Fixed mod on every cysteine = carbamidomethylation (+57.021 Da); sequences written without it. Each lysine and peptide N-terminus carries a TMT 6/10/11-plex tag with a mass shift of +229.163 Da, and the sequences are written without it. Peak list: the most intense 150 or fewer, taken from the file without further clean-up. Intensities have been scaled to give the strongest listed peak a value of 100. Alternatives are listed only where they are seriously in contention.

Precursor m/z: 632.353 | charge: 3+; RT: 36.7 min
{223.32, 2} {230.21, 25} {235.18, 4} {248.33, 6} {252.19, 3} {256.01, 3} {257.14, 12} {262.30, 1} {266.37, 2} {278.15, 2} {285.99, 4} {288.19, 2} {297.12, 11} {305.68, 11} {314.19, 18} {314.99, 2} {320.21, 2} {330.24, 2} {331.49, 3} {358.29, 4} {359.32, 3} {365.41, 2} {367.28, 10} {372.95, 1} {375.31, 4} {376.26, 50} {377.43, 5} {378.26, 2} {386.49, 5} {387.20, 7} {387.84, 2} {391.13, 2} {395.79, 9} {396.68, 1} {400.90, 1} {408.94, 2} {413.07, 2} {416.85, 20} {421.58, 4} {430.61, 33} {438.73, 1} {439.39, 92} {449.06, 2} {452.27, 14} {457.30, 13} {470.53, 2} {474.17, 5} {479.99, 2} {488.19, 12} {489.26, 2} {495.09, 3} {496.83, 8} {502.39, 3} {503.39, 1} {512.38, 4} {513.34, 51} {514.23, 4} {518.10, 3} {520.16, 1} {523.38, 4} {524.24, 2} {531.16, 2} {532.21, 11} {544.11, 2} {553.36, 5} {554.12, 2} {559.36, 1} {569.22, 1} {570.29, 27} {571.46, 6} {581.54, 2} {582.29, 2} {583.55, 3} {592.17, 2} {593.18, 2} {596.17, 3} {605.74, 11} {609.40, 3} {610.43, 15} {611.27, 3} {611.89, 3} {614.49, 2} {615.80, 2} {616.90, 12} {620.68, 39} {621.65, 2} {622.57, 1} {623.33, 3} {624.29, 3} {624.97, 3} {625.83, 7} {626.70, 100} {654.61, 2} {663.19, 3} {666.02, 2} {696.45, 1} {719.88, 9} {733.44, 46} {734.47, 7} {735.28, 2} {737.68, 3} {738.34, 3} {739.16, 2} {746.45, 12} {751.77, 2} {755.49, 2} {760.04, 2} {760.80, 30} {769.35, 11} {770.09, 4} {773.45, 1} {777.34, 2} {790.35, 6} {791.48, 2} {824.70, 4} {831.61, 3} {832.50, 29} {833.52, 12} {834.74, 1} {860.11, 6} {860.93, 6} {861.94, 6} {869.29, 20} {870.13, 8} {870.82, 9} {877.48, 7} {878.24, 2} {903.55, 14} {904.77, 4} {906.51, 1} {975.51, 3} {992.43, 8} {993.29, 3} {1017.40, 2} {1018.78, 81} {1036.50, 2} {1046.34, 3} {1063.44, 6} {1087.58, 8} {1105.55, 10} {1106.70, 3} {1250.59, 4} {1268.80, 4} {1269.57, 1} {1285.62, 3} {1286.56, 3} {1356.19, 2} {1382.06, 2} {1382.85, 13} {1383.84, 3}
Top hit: QVLYVADSYNHK - confident, 98%
PTMs: only the fixed ones; Explained intensity: 55%; Backbone bonds with an ion: 11 of 11; Protein's organism: Mus musculus; Order not shown by the fragments: none
Labelled peaks: 626.70 [precursor-H2O³⁺] | 439.39 [y5²⁺] | 513.34 [y2] | 376.26 [y1] | 733.44 [b4] | 832.50 [b5] | 570.29 [b3] | 416.85 [b5²⁺] | 314.19 [y3²⁺] | 610.43 [y3-NH3] | 903.55 [b6] | 452.27 [b6²⁺] | 1382.85 [b10] | 457.30 [b2] | 833.52 [b5 iso1] | 257.14 [y2²⁺] | 488.19 [y6-NH3²⁺ or y6-H2O²⁺] | 532.21 [y7²⁺] | 769.35 [y11²⁺] | 1105.55 [b8] | 367.28 [b4²⁺] | 395.79 [y4²⁺] | 719.88 [y10²⁺] | 1087.58 [b8-H2O] | 992.43 [y6] | 496.83 [y6²⁺] | 734.47 [b4 iso1] | 877.48 [y5] | 790.35 [y4] | 571.46 [b3 iso1] | 1063.44 [y7] | 377.43 [y1 iso1] | 514.23 [y2 iso1] | 1268.80 [b9] | 611.27 [y3-NH3 iso1] | 993.29 [y6 iso1] | 1383.84 [b10 iso1] | 1106.70 [b8 iso1] | 609.40 [y3-H2O] | 330.24 [a1] | 791.48 [y4 iso1]

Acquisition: The study covers Homo sapiens and Mus musculus. The sample: material: sorted blood reticulocytes; method: TMT multiplexed, SPS-MS3 with FAIMS; fraction: BPRP fraction 10. The protease used was trypsin. Fragmentation by CID. Low-resolution MS/MS; allow 0.5 m/z on fragment masses.